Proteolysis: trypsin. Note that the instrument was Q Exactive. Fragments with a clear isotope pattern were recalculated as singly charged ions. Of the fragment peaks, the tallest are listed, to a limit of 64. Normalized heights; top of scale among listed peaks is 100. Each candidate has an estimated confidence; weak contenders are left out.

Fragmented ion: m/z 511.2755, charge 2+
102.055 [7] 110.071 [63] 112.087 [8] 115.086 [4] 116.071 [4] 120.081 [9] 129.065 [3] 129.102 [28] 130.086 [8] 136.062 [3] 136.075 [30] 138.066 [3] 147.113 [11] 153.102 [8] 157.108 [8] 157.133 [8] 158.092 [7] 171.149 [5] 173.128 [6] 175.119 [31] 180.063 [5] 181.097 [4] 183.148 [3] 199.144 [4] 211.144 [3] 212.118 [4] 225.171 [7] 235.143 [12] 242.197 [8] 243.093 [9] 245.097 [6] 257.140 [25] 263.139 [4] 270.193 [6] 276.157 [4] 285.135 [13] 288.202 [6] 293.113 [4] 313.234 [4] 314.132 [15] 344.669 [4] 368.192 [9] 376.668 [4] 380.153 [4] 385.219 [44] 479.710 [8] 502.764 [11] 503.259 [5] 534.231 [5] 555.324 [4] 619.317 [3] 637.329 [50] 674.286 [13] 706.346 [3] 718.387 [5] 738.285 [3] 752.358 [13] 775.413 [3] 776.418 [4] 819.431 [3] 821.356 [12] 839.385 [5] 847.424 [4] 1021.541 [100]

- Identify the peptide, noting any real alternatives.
  RLN[+0.9840]GIYER
Chance of being right: 0.99
Close rivals: none

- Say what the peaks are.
  102.055 (Imm-E), 112.087 (Imm-R-NH3), 136.075 (Imm-Y), 157.108 (y(1)-H2O), 158.092 (y(1)-NH3), 175.119 (y(1)), 242.197 (a(2)), 270.193 (b(2)), 368.192 (b(3)-NH3), 385.219 (b(3)), 502.764 (precursor-NH3++), 555.324 (b(5)), 619.317 (y(5)-H2O), 637.329 (y(5)), 718.387 (b(6)), 752.358 (y(6)), 819.431 (a(7)), 847.424 (b(7)), 1021.541 (precursor)

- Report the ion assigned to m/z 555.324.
  The signal at m/z 555.324 corresponds to b(5), namely the first 5 residues (RLNGI), charge 1+.